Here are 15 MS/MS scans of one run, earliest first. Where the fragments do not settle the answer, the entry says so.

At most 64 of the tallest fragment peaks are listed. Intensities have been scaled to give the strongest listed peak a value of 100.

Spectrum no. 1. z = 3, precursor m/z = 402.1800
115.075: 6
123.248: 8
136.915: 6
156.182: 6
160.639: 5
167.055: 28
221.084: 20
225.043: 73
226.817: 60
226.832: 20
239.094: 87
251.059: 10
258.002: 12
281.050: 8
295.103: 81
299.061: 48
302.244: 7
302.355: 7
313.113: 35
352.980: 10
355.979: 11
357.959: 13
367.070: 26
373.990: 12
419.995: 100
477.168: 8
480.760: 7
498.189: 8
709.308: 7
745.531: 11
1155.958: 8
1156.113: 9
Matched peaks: -
Proposed peptide: not identified

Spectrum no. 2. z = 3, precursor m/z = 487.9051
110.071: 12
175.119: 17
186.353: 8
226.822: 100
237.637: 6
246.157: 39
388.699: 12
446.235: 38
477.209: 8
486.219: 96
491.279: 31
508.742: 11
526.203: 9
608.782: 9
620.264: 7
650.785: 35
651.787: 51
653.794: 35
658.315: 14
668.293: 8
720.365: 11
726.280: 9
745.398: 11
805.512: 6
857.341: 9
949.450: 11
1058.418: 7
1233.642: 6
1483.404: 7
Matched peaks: -
Proposed peptide: no confident match

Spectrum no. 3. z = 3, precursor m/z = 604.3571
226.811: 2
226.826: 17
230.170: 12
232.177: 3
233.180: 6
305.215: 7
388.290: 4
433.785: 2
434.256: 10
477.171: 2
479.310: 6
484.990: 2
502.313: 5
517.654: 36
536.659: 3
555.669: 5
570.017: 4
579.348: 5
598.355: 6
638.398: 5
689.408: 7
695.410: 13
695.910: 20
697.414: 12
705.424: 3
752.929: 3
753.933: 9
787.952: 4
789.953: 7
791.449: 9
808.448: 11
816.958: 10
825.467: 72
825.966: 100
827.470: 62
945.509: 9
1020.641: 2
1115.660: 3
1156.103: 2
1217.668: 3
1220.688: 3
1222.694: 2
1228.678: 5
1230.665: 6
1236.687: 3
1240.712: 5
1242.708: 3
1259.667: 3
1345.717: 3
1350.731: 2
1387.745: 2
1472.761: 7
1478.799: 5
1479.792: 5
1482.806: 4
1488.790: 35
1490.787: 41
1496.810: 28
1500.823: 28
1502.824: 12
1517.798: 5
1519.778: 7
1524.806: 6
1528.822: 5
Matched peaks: 808.45 (y6) | 945.51 (y7 +H) | 689.41 (y8^2 +K[+304.2071]) | 434.26 (b1 +[+304.2071]-E) | 433.79 (b2^2 +K[+304.2071]) | 502.31 (b3^2 +H) | 598.36 (prec-18^3) | 305.22 (cleaved tag)
Proposed peptide: [+304.2071]-EK[+304.2071]HK[+304.2071]DGGAG (35%); else anything else (65%)

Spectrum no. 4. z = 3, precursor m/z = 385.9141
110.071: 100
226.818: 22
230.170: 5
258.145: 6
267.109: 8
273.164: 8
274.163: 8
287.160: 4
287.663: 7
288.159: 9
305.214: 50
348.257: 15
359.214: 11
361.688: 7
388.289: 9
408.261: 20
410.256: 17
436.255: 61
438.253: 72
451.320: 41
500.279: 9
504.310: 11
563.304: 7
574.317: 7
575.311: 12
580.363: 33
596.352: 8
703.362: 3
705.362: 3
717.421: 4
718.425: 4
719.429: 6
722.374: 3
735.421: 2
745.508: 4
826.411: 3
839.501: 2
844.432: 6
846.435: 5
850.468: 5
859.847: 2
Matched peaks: -
Proposed peptide: no confident match

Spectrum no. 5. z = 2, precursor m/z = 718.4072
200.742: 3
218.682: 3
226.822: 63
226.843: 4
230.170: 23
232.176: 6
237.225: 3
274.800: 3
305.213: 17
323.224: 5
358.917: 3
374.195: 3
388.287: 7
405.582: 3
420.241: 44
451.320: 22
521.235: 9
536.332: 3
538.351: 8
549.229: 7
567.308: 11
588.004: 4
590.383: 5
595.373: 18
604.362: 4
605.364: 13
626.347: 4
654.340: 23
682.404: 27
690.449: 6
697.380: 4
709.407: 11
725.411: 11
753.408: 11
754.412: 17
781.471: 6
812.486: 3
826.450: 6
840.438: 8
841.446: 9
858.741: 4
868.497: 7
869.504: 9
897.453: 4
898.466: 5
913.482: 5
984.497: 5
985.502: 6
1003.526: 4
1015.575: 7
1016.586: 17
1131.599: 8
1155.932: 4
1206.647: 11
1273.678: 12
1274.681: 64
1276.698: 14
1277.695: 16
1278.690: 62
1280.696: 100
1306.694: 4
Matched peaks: 451.32 (y1 +K[+304.2071]) | 538.35 (y2 +S) | 595.37 (y3 +G) | 682.40 (y4 +S) | 781.47 (y5 +V) | 868.50 (y6 +S) | 1015.58 (y7 +F) | 420.24 (b1 +[+304.2071]-D) | 567.31 (b2 +F) | 654.34 (b3 +S) | 753.41 (b4 +V) | 840.44 (b5 +S) | 897.45 (b6 +G) | 984.50 (b7 +S) | 626.35 (a3) | 725.41 (a4) | 305.21 (cleaved tag) | 754.41 (b4 iso1) | 841.45 (b5 iso1) | 869.50 (y6 iso1) | 985.50 (b7 iso1) | 1016.59 (y7 iso1)
Proposed peptide: [+304.2071]-DFSVSGSK[+304.2071] isolated at M+1 (90%)
Modified residues: a TMTpro tag on the N-terminus and a TMTpro tag on K8

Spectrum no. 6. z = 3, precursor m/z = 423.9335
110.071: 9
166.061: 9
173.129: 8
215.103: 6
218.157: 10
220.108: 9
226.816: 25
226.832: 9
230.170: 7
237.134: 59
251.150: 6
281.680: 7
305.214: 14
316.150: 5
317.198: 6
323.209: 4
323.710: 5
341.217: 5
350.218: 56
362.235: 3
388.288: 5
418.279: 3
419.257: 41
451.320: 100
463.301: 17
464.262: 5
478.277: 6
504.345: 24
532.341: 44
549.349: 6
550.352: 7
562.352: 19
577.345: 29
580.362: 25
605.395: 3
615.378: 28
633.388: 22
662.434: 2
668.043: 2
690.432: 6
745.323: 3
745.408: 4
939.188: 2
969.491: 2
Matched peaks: -
Proposed peptide: not identified

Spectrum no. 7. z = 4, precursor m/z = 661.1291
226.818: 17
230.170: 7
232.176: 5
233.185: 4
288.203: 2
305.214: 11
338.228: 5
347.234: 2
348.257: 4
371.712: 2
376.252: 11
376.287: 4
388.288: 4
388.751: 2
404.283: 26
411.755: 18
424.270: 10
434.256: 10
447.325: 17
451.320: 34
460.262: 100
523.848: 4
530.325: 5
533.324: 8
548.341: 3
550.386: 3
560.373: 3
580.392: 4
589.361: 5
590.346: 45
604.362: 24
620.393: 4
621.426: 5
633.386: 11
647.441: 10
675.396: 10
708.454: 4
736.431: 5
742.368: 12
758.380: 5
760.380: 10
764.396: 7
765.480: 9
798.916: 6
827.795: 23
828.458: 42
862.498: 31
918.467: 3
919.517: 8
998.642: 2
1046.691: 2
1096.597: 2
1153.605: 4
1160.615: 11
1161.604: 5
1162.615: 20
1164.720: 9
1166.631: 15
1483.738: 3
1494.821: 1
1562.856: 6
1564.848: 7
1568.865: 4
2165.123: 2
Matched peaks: -
Proposed peptide: unidentified

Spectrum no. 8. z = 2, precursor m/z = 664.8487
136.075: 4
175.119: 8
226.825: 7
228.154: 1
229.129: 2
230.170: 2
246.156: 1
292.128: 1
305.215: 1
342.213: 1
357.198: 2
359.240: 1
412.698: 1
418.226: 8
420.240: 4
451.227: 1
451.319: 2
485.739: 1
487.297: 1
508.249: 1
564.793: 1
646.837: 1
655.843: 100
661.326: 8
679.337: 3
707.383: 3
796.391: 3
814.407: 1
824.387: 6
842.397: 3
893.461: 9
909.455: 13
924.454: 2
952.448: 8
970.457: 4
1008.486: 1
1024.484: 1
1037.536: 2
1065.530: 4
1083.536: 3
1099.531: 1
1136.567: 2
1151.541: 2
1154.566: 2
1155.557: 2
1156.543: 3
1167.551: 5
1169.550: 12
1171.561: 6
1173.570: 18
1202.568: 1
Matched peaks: -
Proposed peptide: no reliable match

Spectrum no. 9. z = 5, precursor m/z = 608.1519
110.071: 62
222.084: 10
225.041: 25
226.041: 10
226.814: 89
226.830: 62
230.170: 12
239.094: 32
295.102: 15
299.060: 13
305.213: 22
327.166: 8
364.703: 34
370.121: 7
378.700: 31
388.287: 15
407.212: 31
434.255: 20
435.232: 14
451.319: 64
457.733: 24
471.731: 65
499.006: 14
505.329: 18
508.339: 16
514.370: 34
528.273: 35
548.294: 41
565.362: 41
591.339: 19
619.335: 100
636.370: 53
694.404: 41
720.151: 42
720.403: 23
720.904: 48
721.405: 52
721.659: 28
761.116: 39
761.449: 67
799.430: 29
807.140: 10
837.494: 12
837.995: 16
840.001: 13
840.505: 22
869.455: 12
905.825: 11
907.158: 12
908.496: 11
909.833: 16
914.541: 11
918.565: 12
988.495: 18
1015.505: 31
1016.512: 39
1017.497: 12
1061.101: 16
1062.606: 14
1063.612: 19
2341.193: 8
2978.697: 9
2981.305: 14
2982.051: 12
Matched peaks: 514.37 (y4) | 761.12 (y14^3) | 434.26 (b1 +[+304.2071]-E) | 548.29 (b2 +N) | 619.34 (b3 +A) | 378.70 (b4^2 +H) | 407.21 (b5^2 +G) | 471.73 (b6^2 +E) | 528.27 (b7^2 +L) | 591.34 (a3) | 110.07 (imm. H) | 305.21 (cleaved tag) | 761.45 (y14^3 iso1)
Proposed peptide: [+304.2071]-ENAHGELFPEDK[+304.2071]K[+304.2071]DILIR (90%)
Modified residues: a TMTpro tag on the N-terminus, a TMTpro tag on K12 and a TMTpro tag on K13 | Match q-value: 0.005 | Taxon: Bdellovibrio bacteriovorus

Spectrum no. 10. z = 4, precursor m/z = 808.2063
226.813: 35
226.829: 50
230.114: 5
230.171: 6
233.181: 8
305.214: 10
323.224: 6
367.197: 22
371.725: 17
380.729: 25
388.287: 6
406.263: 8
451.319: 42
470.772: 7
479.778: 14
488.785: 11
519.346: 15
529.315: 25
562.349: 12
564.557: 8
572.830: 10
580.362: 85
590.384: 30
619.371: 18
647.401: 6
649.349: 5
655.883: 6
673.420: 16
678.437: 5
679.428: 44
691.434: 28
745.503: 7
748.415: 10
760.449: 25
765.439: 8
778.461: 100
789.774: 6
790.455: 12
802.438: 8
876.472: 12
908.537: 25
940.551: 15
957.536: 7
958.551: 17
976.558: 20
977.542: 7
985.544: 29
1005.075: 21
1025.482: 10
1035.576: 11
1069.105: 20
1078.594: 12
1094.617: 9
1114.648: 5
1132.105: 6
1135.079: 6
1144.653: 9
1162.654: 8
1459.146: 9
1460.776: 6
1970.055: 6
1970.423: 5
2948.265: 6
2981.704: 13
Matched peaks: -
Proposed peptide: not identified

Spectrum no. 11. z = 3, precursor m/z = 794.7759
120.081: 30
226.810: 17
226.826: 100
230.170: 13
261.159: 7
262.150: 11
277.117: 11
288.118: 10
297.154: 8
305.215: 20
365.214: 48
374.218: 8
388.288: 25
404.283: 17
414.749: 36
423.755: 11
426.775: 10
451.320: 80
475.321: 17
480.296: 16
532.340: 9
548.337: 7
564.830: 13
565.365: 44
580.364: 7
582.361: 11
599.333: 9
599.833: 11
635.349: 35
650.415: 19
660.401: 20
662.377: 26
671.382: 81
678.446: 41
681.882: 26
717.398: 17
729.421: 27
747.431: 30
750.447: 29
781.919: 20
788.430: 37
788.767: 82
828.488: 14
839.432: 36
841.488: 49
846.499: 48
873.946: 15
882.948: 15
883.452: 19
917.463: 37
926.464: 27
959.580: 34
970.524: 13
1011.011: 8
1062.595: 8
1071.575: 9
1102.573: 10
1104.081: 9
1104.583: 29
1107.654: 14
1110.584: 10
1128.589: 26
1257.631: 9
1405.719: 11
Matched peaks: -
Proposed peptide: none found

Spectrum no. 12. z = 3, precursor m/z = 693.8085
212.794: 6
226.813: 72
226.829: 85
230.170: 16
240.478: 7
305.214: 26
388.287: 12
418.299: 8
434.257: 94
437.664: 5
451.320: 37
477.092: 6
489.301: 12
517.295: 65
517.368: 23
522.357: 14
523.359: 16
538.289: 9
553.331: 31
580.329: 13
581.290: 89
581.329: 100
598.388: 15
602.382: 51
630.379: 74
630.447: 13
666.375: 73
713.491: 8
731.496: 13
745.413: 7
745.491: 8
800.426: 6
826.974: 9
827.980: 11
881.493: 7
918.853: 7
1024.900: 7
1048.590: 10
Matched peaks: -
Proposed peptide: not identified

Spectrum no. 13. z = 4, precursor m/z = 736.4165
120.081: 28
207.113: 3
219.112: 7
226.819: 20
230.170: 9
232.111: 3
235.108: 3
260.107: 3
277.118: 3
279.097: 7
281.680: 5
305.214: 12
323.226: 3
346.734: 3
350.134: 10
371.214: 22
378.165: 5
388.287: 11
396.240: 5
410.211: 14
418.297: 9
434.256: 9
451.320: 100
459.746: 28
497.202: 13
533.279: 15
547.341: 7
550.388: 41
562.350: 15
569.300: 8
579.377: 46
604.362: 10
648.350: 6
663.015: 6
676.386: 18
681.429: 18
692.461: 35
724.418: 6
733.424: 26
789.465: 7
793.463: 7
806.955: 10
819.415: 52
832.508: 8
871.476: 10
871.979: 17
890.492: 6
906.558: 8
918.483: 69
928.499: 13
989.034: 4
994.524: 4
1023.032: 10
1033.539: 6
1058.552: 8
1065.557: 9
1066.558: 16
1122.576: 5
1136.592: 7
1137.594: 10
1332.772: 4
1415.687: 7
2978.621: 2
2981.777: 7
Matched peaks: -
Proposed peptide: no reliable match
Part of the spectrum fits: [+304.2071]-IDDNGVFAYDVLQK[+304.2071], charge 3, m/z 735.74; its peaks: 451.32 (y1) | 579.38 (y2) | 648.35 (b3) | 692.46 (y3) | 819.42 (b5) | 906.56 (y5) | 918.48 (b6) | 1065.56 (b7) | 1136.59 (b8)

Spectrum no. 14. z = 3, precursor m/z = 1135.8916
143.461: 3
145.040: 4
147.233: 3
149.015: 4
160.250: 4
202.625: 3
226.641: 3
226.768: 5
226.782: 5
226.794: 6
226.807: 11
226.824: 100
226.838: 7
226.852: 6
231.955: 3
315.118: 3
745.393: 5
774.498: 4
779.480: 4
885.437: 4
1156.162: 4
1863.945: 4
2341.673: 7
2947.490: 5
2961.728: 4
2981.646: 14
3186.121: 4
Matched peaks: -
Proposed peptide: no peptide assigned

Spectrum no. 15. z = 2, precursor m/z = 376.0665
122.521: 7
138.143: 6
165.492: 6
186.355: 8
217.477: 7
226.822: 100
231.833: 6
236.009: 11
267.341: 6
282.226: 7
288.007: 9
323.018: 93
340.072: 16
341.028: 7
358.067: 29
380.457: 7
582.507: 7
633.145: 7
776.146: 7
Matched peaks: -
Proposed peptide: unidentified

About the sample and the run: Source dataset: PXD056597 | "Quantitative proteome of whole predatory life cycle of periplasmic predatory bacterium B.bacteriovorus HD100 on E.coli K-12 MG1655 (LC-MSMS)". The sample was prepared from Bdellovibrio bacteriovorus HD100. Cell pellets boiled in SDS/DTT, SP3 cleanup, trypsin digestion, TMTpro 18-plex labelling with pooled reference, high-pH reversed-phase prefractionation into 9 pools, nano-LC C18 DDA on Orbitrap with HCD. Experimental condition: strain: HD100 and K-12 MG1655; material: cell pellet; genotype: wild type; medium: Ca/HEPES buffer. Digestion was done with trypsin. MS/MS acquired on Orbitrap Fusion Lumos.